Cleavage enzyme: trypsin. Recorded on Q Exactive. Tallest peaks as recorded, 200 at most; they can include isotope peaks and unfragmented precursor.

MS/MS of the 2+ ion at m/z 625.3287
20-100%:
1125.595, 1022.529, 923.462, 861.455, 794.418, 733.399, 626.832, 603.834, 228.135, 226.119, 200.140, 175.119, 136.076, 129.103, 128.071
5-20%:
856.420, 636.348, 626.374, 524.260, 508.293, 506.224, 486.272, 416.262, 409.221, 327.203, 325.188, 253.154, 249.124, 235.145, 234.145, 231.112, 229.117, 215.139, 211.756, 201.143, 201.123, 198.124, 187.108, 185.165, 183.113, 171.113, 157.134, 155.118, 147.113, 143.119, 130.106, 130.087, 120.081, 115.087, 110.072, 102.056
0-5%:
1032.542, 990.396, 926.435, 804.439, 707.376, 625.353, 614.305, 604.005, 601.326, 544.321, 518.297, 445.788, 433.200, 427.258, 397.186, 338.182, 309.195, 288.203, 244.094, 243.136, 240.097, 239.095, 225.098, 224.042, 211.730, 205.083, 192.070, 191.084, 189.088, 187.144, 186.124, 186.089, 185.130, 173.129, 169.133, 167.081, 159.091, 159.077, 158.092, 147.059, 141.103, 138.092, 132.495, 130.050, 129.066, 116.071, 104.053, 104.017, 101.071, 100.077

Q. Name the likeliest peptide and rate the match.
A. NIVESYQGALR
Certainty: 99%
Also possible: none in contention

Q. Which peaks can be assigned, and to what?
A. 101.07 (immonium Q) | 102.06 (immonium E) | 136.08 (immonium Y) | 158.09 (y1-NH3) | 175.12 (y1) | 200.14 (a2) | 201.14 (a2 iso1) | 228.14 (b2) | 288.20 (y2) | 309.20 (b3-H2O) | 327.20 (b3) | 416.26 (y4) | 544.32 (y5) | 794.42 (y7) | 923.46 (y8) | 1022.53 (y9)

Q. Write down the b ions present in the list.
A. b2 and b3.